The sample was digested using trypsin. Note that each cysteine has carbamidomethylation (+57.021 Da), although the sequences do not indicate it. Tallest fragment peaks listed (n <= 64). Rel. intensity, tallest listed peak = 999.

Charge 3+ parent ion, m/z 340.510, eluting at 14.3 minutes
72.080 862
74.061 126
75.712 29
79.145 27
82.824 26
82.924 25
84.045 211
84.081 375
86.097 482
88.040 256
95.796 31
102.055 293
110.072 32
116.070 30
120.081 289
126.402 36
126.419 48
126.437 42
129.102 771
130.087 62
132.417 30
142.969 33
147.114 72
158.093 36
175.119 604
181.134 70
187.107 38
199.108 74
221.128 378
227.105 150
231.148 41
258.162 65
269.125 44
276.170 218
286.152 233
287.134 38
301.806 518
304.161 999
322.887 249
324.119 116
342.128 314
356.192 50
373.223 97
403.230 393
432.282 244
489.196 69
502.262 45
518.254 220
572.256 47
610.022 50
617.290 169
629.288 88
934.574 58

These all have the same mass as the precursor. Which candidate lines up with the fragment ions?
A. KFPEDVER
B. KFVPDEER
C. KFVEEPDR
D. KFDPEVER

A

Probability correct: 99%
Assigned peaks:
ion	m/z
y2	304.161
immonium V	72.080
y1	175.119
y3	403.230
immonium K-NH3	84.081
internal PED	342.128
immonium E	102.055
immonium F	120.081
immonium D	88.040
y2-H2O	286.152
y4	518.254
b2	276.170
immonium E-H2O	84.045
b5	617.290
internal PED-H2O	324.119
b3	373.223
y5-H2O	629.288
internal FPED	489.196
b2-H2O	258.162
b3-NH3	356.192
b4	502.262
y2-NH3	287.134
y1-NH3	158.093